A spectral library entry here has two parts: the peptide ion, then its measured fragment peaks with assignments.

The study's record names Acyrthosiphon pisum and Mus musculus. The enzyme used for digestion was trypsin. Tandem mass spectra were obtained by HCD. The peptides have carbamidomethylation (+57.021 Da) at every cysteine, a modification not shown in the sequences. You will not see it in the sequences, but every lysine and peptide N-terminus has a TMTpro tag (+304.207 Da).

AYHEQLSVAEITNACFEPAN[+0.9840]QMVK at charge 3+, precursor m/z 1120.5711
110.071=94 immonium H
120.081=55 immonium F
230.170=107
284.124=100 int PAN[+0.9840]
287.135=59 int TNA
305.214=79 whole tag
376.252=91 b1
403.212=126 b4 2+
412.183=108 int PAN[+0.9840]Q
437.149=67 int CFE
451.320=786 y1
453.244=56
467.242=470 b5 2+
509.786=94
523.783=439 b6 2+
539.315=146 b2
543.223=82 int PAN[+0.9840]QM
546.806=149 y7 2+
550.389=474 y2
558.294=606 b7-H2O 2+
567.299=439 b7 2+
602.836=77
607.828=539 b8-H2O 2+
616.834=170 b8 2+
642.292=55 int PAN[+0.9840]QMV
652.352=534 b9 2+
676.375=213 b3
681.429=323 y3
702.876=89
708.367=58 b10-NH3 2+
716.873=929 b10 2+
773.415=189 b11 2+
792.461=130 y4-NH3
805.417=271 b4
809.487=274 y4
814.934=148 b12-H2O 2+
815.435=182 b12-H2O 2+ 13C
823.939=92 b12 2+
871.956=55 b13-H2O 2+
872.455=70 b13-NH3 2+
880.960=62 b13 2+
881.461=94 b13 2+ 13C
916.480=198 b14 2+
916.981=244 b14 2+ 13C
924.515=212 y5
933.475=276 b5
995.554=82 y6
1046.560=248 b6
1091.614=57
1092.605=999 y7
1115.582=123 b7-H2O
1133.592=148 b7
1203.639=75 y8-H2O
1214.650=150 b8-H2O
1221.652=135 y8
1232.660=143 b8
1303.698=152 b9
1368.717=98 y9
1432.740=196 b10
1479.193=61
1528.742=82 y10
1545.824=75 b11
1601.770=248
1611.769=55
Certainty: near certain